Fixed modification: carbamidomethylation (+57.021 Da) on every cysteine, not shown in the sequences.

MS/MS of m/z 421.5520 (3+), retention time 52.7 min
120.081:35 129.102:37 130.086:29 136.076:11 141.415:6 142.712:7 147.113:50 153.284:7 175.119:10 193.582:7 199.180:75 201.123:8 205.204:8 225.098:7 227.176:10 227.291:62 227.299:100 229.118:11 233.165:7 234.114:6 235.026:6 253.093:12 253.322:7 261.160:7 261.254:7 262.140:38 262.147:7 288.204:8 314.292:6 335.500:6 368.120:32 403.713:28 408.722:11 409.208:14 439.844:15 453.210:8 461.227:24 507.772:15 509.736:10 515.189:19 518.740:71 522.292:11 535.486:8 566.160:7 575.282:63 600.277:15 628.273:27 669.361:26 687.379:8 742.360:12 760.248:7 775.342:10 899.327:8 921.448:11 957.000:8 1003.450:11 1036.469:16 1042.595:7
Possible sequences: unknown

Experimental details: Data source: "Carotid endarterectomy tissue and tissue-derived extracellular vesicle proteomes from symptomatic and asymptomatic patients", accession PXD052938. Sampled organism(s): Homo sapiens. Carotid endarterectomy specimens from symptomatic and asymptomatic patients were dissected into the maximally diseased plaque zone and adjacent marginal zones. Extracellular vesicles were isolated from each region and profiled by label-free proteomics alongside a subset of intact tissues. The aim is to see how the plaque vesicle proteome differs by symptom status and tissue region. The protease here was trypsin. Mass spectrometer: Orbitrap Exploris 480. Fragmentation method: HCD.